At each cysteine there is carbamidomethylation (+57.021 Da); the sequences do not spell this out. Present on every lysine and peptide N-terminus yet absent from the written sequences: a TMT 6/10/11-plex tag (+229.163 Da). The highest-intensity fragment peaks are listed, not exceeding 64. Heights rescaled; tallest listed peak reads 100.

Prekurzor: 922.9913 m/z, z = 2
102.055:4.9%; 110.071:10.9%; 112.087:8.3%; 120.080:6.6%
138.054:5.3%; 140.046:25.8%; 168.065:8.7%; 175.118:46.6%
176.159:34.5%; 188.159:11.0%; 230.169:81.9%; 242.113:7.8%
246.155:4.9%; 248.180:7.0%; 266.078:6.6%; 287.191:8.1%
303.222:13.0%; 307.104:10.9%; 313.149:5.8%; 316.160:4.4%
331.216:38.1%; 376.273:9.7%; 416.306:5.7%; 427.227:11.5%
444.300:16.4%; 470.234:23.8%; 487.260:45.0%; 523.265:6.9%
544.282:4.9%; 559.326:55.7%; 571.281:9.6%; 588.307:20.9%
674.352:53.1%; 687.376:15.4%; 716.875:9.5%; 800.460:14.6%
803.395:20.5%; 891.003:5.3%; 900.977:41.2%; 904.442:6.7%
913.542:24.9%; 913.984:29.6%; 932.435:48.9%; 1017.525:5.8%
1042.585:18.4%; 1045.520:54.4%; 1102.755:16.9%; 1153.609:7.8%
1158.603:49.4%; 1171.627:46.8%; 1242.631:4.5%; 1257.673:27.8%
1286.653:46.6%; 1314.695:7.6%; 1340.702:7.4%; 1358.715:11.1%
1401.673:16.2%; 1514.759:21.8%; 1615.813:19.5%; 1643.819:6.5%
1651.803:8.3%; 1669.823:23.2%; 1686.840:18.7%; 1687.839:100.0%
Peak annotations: 175.12 is y1 | 246.16 is y2 | 487.26 is y5 | 588.31 is y6 | 687.38 is y7 | 800.46 is y8 | 913.54 is y9 | 1042.59 is y10 | 1171.63 is y11 | 1286.65 is y12 | 1401.67 is y13 | 1514.76 is y14 | 331.22 is b1 | 444.30 is b2 | 559.33 is b3 | 674.35 is b4 | 803.40 is b5 | 932.44 is b6 | 1045.52 is b7 | 1158.60 is b8 | 1257.67 is b9 | 1358.72 is b10 | 316.16 is y3-NH3 | 470.23 is y5-NH3 | 571.28 is y6-NH3 | 1153.61 is y11-H2O | 1340.70 is b10-H2O | 303.22 is a1 | 416.31 is a2 | 904.44 is a6 | 1017.53 is a7 | 913.98 is precursor-H2O^2 | 242.11 is PGS internal | 313.15 is PGSA internal | 102.06 is immonium E | 112.09 is immonium R-NH3 | 230.17 is cleaved tag
Peptide matches:
  TLDDEELLVTPGSAR - 99%
Modifications: only the fixed ones; Chemical formula: C76[13C]4H134N19[15N]O29; Calculated monoisotopic mass: 1843.9730 Da; Error: -2.7 ppm; Intensity explained: 68%; Cleavages seen: 12 of 14; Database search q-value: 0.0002; Measured neutral mass: 1843.968 Da; Order not shown by the fragments: P11-S13

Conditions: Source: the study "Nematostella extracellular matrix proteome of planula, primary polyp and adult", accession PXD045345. Sample species: Nematostella vectensis. Experimental condition: material: decellularized mesoglea (extracellular matrix). Proteins were subjected to digestion with trypsin. Instrument = Q Exactive.